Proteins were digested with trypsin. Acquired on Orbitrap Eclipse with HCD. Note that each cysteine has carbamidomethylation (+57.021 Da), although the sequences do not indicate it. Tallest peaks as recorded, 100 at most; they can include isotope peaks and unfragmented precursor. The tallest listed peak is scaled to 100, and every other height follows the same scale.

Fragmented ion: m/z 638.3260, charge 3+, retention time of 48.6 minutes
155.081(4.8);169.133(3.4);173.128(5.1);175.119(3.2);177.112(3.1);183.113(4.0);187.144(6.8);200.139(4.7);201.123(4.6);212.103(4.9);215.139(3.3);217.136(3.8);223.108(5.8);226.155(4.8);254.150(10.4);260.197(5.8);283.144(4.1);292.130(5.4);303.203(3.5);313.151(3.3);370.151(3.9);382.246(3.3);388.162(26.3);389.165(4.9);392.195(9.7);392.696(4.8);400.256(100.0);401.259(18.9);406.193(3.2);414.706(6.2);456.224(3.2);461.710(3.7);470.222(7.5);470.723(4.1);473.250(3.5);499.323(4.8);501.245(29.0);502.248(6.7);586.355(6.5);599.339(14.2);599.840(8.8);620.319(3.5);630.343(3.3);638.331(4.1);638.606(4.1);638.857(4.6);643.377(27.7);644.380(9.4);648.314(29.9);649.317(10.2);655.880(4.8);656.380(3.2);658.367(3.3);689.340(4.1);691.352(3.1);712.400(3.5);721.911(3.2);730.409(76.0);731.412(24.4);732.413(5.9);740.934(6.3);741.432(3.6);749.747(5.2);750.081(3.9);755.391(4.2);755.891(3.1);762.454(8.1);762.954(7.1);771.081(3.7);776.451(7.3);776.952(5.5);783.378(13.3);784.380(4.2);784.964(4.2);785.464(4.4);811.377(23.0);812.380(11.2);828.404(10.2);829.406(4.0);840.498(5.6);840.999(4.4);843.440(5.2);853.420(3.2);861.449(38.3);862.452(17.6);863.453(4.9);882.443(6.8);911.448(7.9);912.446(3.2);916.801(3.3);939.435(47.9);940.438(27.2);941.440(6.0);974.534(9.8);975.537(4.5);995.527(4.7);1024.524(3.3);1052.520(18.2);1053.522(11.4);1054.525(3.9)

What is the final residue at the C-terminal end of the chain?
Lysine, i.e. K.

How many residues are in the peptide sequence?
Residues: 17.

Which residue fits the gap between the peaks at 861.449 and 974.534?
Here the gap is 113.085, a match for leucine or isoleucine (L/I) with its residue mass of 113.084.

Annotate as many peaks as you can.
303.203  y3 +GVK
400.256  y4 +P
499.323  y5 +V
586.355  y6 +S
643.377  y7 +G
730.409  y8 +S
861.449  y9 +M
974.534  y10 +I
388.162  b3 +SYH
501.245  b4 +I
648.314  b5 +F
811.377  b6 +Y
406.193  b6++
939.435  b7 +Q
470.222  b7++
1052.520  b8 +I
382.246  y4-H2O
712.400  y8-H2O
843.440  y9-H2O
370.151  b3-H2O
461.710  b7-NH3++
223.108  a2
473.250  a4
620.319  a5
783.378  a6
1024.524  a8
155.081  int(PG)
254.150  int(VPG)
292.130  int(YQ)
389.165  b3 13C
401.259  y4 13C
470.723  b7++ 13C
502.248  b4 13C
644.380  y7 13C
649.317  b5 13C
731.412  y8 13C
732.413  y8 13C2
784.380  a6 13C
812.380  b6 13C
862.452  y9 13C
863.453  y9 13C2
940.438  b7 13C
941.440  b7 13C2
975.537  y10 13C
1053.522  b8 13C
1054.525  b8 13C2

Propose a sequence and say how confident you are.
{"SYHIFYQIMSGSVPGVK": "99%"}

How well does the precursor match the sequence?
m/z calculated: 638.3257. Resulting error: +0.5 ppm.

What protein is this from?
Myosin heavy chain, muscle (Mhc, P05661), residues 281 to 297; it is shared, with other genes numbering 2.

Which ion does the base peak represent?
m/z 400.256 represents y4, namely the last 4 residues (PGVK), charge 1+.